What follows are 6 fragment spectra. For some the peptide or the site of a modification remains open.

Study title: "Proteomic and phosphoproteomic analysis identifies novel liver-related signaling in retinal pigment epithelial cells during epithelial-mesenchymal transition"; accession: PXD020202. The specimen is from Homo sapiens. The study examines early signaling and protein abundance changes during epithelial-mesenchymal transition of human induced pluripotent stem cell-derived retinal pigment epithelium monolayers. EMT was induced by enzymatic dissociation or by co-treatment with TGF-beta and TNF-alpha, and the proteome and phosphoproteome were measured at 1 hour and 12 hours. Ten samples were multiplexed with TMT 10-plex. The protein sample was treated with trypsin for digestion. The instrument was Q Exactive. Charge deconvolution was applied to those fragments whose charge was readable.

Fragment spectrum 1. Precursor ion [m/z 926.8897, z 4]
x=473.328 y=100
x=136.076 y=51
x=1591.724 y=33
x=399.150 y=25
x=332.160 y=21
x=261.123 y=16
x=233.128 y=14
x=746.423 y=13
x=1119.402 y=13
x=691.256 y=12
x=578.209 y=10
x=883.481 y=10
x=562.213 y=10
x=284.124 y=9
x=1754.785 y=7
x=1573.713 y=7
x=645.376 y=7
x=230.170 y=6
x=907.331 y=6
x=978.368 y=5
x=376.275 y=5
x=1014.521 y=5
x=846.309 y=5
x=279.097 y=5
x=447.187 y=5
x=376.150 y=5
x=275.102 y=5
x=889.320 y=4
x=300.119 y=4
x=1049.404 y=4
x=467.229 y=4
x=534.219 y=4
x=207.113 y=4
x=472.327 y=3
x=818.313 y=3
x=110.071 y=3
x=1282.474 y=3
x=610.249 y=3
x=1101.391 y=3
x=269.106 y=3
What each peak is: imm(H) 110.071 | imm(Y) 136.076 | tag ion 230.170 | internal YP-CO 233.128 | internal YP 261.123 | internal MH 269.106 | b2-H2O 275.102 | internal DY 279.097 | internal PAD 284.124 | internal PSD 300.119 | internal YPA 332.160 | internal YDP 376.150 | y1 376.275 | internal PADD 399.150 | internal YPAD 447.187 | y2 473.328 | internal PADDY 562.213 | internal PSDYD 578.209 | y4 645.376 | b6 691.256 | y5 746.423 | y6 883.481 | y7 1014.521 | y12-H2O 1573.713 | y12 1591.724 | y13 1754.785
Interpretation: (ac)-SYPADDYESEAAYDPYAYPSDYDMHTGDPK(tmt) - fairly confident, 90%
Modified residues: acetylation on the N-terminus and a TMT 6/10/11-plex tag on K30 | Formula: C162[13C]4H223N34[15N]O60S | Bond coverage: 9 of 29 | Observed mass: 3703.530 Da | Order not shown by the fragments: S1-D6, Y7-A17, P19-D23, G27-D28

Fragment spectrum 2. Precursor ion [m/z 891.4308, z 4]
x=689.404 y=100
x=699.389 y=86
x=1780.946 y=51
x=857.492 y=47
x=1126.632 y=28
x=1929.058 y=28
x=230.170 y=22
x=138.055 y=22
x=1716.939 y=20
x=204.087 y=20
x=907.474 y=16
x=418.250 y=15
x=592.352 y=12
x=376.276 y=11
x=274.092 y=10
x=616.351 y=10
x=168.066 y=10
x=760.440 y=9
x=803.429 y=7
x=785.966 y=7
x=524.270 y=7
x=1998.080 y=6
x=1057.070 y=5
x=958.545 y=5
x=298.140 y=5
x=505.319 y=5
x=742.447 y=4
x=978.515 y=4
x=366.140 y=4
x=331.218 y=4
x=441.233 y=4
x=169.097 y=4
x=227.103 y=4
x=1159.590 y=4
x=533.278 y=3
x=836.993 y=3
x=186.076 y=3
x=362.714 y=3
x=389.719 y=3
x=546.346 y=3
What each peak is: internal PA 169.097 | internal PE 227.103 | tag ion 230.170 | internal PEA 298.140 | b1 331.218 | y1 376.276 | b2 418.250 | y2 505.319 | internal TSK(tmt) 546.346 | y3 592.352 | b4 616.351 | y4 689.404 | b5-H3PO4 699.389 | y10 2+ 742.447 | y5 760.440 | y11 2+ 785.966 | internal PC(cam)TSK(tmt) 803.429 | y6 857.492 | y7 958.545 | y9 1126.632 | y14 1929.058 | y15-H3PO4 1998.080
Interpretation: (tmt)-TSPTT(ph)PEASATNS(ph)PC(cam)TSK(tmt)PATPAPSEK(tmt) - leaning, 75%; (tmt)-TSPTT(ph)PEAS(ph)ATNSPC(cam)TSK(tmt)PATPAPSEK(tmt) - doubtful, 5%; (tmt)-TSPTTPEAS(ph)ATNS(ph)PC(cam)TSK(tmt)PATPAPSEK(tmt) - doubtful, 5%
Observed mass: 3561.694 Da

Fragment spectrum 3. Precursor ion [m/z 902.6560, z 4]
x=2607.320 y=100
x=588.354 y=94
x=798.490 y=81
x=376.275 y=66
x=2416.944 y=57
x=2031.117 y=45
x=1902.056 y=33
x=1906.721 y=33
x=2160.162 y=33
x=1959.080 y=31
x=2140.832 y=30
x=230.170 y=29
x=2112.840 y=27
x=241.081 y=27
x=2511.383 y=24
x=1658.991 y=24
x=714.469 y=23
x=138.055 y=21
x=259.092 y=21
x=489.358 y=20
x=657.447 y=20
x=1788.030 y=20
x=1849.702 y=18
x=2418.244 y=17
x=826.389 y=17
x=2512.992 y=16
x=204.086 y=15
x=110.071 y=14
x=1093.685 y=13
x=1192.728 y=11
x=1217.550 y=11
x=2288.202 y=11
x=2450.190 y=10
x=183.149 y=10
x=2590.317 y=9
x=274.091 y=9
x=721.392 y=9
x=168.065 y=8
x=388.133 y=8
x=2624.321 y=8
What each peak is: imm(H) 110.071 | tag ion 230.170 | y1 376.275 | y3 588.354 | y5 798.490 | b5 826.389 | y8 1093.685 | b10-H3PO4 1217.550 | b16-H3PO4 1849.702 | b17-H3PO4 1906.721 | b19-H3PO4 2140.832 | b21-H3PO4 2416.944
Interpretation: (tmt)-NHETDGGS(ph)AHGDDDDDGPHFEPVVPLPDK(tmt) - fairly confident, 85%
Modified residues: a TMT 6/10/11-plex tag on the N-terminus, phosphorylation on S8 and a TMT 6/10/11-plex tag on K29 | Formula: C145[13C]8H226N39[15N]2O58P | Bond coverage: 5 of 28 | Observed mass: 3606.595 Da | Order not shown by the fragments: N1-D5, G6-E21, P22-V24, P25-L26, P27-D28

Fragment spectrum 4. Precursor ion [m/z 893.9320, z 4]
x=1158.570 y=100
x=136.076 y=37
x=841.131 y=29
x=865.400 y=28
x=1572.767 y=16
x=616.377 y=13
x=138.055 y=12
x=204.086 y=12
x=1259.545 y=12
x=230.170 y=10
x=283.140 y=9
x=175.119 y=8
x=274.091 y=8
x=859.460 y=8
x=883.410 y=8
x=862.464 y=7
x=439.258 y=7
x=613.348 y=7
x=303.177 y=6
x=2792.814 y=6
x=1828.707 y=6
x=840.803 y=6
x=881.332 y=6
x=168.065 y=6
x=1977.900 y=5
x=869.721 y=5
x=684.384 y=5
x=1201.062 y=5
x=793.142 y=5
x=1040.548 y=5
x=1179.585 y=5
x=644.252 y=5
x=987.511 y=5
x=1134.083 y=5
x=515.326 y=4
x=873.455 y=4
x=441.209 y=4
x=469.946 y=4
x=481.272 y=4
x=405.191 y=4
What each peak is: imm(Y) 136.076 | y1 175.119 | tag ion 230.170 | internal PAN 283.140 | y2 303.177 | internal PANSA 441.209 | y4 515.326 | b4-H3PO4 613.348 | y5 616.377 | internal PSDQDT 644.252 | b5-H3PO4 684.384 | y7 859.460 | b6-H2O 865.400 | b6 883.410 | y10 1158.570 | b10-H3PO4 1179.585 | b10-H2O 1259.545 | y14 1572.767
Interpretation: (tmt)-ISNS(ph)ATYSGSVAPANSALGQTQPSDQDTLVQR - tentative, 40%; (tmt)-IS(ph)NSATYSGSVAPANSALGQTQPSDQDTLVQR - tentative, 40%; (tmt)-ISNSAT(ph)YSGSVAPANSALGQTQPSDQDTLVQR - doubtful, 10%
Observed mass: 3571.699 Da

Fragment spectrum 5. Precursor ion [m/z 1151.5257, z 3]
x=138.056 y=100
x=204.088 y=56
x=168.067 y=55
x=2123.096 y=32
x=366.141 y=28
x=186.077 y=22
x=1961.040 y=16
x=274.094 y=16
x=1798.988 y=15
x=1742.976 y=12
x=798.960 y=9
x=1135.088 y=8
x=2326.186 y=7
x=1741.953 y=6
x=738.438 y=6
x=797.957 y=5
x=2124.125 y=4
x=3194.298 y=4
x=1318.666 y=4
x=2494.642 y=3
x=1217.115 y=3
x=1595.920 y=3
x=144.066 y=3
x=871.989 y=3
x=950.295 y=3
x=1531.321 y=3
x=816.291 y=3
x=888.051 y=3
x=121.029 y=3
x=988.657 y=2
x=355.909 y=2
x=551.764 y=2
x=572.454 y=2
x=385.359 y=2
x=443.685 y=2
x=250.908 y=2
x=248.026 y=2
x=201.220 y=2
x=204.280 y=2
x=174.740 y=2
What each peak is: none made
Interpretation: (tmt)-TGT(ph)VVALEVDHFSNVGNTQDLS(ph)QSIM(ox)ER - doubtful, 10%; (tmt)-TGT(ph)VVALEVDHFSNVGNTQDLSQS(ph)IM(ox)ER - doubtful, 10%; (tmt)-T(ph)GTVVALEVDHFSNVGNTQDLSQS(ph)IM(ox)ER - doubtful, 5%; (tmt)-T(ph)GTVVALEVDHFSNVGNTQDLS(ph)QSIM(ox)ER - doubtful, 5%
Observed mass: 3451.555 Da

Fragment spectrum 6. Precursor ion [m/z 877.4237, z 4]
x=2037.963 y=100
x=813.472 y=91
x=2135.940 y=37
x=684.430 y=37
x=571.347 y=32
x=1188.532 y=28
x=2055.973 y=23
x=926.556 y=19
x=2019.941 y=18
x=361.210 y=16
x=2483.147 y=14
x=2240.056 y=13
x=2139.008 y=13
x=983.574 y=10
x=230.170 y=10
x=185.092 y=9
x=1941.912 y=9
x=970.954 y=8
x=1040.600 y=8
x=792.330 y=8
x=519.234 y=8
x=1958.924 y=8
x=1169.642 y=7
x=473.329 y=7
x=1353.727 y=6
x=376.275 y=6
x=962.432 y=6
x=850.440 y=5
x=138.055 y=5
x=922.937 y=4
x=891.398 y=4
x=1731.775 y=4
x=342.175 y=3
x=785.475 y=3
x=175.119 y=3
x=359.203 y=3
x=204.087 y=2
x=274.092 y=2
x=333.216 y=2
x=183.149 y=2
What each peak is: y1 175.119 | internal SP 185.092 | tag ion 230.170 | a1 333.216 | y3-NH3 342.175 | y3 359.203 | b1 361.210 | y4 519.234 | b3 571.347 | b4 684.430 | a5 785.475 | y7 792.330 | b5 813.472 | y8 891.398 | b6 926.556 | y9 962.432 | y18-H2O 2+ 970.954 | b7 983.574 | b8 1040.600 | b9 1169.642 | y11 1188.532 | b11-H3PO4 1353.727 | y18 1958.924 | y19-H2O 2037.963 | y19 2055.973 | y20-H3PO4 2139.008 | y21-H3PO4 2240.056 | y24-H3PO4 2483.147
Interpretation: (tmt)-MPLLELGGETT(ph)PPLSTERSPEAVGSEC(cam)PSR - leaning, 70%; (tmt)-MPLLELGGETTPPLSTERS(ph)PEAVGSEC(cam)PSR - doubtful, 15%; (tmt)-MPLLELGGET(ph)TPPLSTERSPEAVGSEC(cam)PSR - doubtful, 5%
Observed mass: 3505.666 Da